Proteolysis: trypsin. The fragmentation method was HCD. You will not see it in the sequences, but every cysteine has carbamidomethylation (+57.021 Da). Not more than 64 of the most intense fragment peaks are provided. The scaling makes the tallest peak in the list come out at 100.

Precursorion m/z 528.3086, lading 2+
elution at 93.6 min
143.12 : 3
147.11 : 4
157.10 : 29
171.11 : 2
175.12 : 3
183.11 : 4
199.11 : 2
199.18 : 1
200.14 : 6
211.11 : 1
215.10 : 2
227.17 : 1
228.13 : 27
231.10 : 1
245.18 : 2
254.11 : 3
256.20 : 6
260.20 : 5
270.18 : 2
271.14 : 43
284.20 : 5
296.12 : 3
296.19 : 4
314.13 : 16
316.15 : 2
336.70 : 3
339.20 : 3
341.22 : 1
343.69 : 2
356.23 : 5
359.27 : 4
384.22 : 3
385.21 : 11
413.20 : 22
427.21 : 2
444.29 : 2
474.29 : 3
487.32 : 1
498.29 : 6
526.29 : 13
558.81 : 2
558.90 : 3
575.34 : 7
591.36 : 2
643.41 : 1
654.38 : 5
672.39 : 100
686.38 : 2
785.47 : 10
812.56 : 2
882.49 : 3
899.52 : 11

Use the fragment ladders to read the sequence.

The neutral mass of the precursor (m/z 528.3086, 2+) is 1054.603 Da.

y series, C-terminal end first, starting from the mass of water plus a proton (19.018):
y1 147.11: +128.09 = K
y2 260.20: +113.09 = L/I
y3 359.27: +99.07 = V
y4 474.29: +115.02 = D
y5 575.34: +101.05 = T
y6 672.39: +97.05 = P
y7 785.47: +113.08 = L/I
y8 899.52: +114.05 = N
Delta mass, final y ion to intact peptide (MH+): 156.09 = a mass that would fit R, or G + V

b series, N-terminal residue first, counted from a proton (1.007):
b(n) 157.10: +156.09 = a mass that would fit R, or G + V
b(n) 271.14: +114.04 = N
b(n) 384.22: +113.08 = L/I

Putting the steps together: <156.09>NLPTDVLK. This is not a full sequence. I and L are not distinguished.

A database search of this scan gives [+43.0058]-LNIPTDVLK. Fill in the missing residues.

156.09 = [+43.0058]-L (calculated 156.090)
The whole peptide comes to 1054.602 Da, against 1054.603 measured.

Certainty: 0.99
Marked peaks:
- y1, 147.11
- y2, 260.20
- y3, 359.27
- y4, 474.29
- y5, 575.34
- y6, 672.39
- y6++, 336.70
- y7, 785.47
- y8, 899.52
- b1, 157.10
- b2, 271.14
- b3, 384.22
- y6-H2O, 654.38
- y8-NH3, 882.49
- b2-NH3, 254.11
- a3, 356.23
- internal PT-CO, 171.11
- internal PT, 199.11
- internal NI-CO, 200.14
- internal DV, 215.10
- internal NI, 228.13
- internal PTD-H2O, 296.12
- internal PTD, 314.13
- internal TDV, 316.15
- internal PTDV, 413.20
- internal PTDVL, 526.29